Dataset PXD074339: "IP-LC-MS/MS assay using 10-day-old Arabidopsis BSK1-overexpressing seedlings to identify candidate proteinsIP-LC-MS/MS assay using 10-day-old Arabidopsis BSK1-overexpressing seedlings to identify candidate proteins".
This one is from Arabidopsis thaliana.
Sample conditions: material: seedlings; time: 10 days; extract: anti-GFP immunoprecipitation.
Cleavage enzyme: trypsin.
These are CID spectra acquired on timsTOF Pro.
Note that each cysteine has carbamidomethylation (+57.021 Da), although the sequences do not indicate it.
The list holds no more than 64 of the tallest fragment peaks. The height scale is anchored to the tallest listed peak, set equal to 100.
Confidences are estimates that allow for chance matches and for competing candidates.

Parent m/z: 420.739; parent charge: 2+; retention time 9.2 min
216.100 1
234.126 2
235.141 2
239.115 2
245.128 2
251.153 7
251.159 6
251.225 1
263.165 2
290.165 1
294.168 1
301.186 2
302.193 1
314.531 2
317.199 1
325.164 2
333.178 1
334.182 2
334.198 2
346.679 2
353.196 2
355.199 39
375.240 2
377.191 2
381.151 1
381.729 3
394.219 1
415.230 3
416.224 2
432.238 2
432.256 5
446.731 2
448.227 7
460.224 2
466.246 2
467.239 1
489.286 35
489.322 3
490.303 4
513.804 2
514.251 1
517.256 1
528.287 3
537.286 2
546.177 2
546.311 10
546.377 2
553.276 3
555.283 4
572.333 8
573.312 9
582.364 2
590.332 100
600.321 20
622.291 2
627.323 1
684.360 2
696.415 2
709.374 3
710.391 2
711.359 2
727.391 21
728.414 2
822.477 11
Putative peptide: LHTGGLSR (0.99)
Mods: none
Chemical formula: C35H61N13O11
Annotated peaks:
  375.240 y3
  432.256 y4
  489.286 y5
  590.332 y6
  727.391 y7
  251.153 b2
  466.246 b5
  290.165 b6^2+
  245.128 y2-NH3
  415.230 y4-NH3
  573.312 y6-NH3
  709.374 y7-H2O
  355.199 y7-H2O^2+
  216.100 internal TGG
  239.115 internal HT